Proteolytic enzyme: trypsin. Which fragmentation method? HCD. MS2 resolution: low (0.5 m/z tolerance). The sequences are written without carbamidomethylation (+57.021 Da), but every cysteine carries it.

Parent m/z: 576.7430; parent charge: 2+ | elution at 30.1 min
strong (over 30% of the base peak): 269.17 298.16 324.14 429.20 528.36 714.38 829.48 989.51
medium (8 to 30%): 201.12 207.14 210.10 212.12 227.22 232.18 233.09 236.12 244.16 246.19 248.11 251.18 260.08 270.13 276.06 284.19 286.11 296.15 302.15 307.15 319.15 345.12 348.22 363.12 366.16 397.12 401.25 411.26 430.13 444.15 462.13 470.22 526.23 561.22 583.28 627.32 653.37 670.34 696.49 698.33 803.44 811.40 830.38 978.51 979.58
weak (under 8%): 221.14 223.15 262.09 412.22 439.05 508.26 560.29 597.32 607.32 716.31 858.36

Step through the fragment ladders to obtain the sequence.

Precursor record: m/z 576.7430 | charge 2+ | neutral mass 1151.471 Da.

y fragments, read from the C-terminus, starting with one water and one proton (19.018):
y2 269.17: +250.15 = a gap (could be H + L/I, or S + Y, in either order)
y3 429.20: +160.03 = C(+57.02)
y4 528.36: +99.16 = V
y5 627.32: +98.96 = V
y6 714.38: +87.06 = S
y7 829.48: +115.10 = D
y8 989.51: +160.03 = C(+57.02)
Mass difference, last y ion to MH+: 162.97 = Y

Stepping through the b ions from the N-terminus, beginning from a proton (1.007):
b2 324.14: +323.13 = a gap (could be C(+57.02) + Y, or H + W, in either order)
b3 439.05: +114.91 = D
b4 526.23: +87.18 = S

So far the sequence reads YCDSVVC<gap 250.15>, with masses in place of the unread parts.

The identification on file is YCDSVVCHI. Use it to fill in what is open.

250.15 = HI (calculated 250.143)
Peptide mass: 1151.474 Da (calculated).

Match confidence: 99%
Annotation: y2+ = 269.17, y3+ = 429.20, y7+ = 829.48, y4+ = 528.36, y8+ = 989.51, b2+ = 324.14, y6+ = 714.38, a2+ = 296.15, y5+ = 627.32, y3-H2O+ or a3+ = 411.26, y7-H2O+ = 811.40, y2-H2O+ = 251.18, y7+ 13C = 830.38, b4+ = 526.23, y3+ 13C = 430.13, b3+ = 439.05, b5-H2O+ = 607.32, b4-H2O+ = 508.26, a5+ = 597.32